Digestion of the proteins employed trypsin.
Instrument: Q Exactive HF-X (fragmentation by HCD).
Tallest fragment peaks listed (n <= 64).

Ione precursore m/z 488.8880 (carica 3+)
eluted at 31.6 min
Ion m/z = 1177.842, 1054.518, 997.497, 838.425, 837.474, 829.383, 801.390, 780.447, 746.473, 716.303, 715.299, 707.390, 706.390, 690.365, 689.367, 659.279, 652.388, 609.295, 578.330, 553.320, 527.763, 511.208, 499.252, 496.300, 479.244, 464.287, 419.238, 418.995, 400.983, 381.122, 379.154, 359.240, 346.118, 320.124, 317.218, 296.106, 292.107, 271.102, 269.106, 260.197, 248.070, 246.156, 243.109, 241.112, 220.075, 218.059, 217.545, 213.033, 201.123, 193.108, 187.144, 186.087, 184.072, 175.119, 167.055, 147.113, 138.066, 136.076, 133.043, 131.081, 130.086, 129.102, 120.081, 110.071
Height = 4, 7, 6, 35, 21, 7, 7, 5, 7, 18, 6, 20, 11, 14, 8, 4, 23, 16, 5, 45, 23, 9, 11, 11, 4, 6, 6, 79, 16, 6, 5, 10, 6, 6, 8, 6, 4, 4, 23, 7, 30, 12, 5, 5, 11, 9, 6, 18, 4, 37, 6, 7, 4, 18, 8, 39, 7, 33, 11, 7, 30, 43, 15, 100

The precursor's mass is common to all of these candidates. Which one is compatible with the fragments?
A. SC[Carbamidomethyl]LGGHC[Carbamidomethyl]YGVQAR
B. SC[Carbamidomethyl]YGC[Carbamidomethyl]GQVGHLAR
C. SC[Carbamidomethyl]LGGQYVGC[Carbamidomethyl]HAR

SC[Carbamidomethyl]YGC[Carbamidomethyl]GQVGHLAR (B). Count the b and y ions that match: 4 for A, 15 for B and 4 for C.

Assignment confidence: 99%
Matched peaks: 110.071 [imm. H], 133.043 [imm. C(cam)], 136.076 [imm. Y], 175.119 [y1], 220.075 [a2], 246.156 [y2], 248.070 [b2], 346.118 [int. C[Carbamidomethyl]GQ], 359.240 [y3], 381.122 [int. C[Carbamidomethyl]YG], 419.238 [y8²⁺], 496.300 [y4], 499.252 [y9²⁺], 527.763 [y10²⁺], 553.320 [y5], 609.295 [y11²⁺], 652.388 [y6], 780.447 [y7], 837.474 [y8], 997.497 [y9], 1054.518 [y10]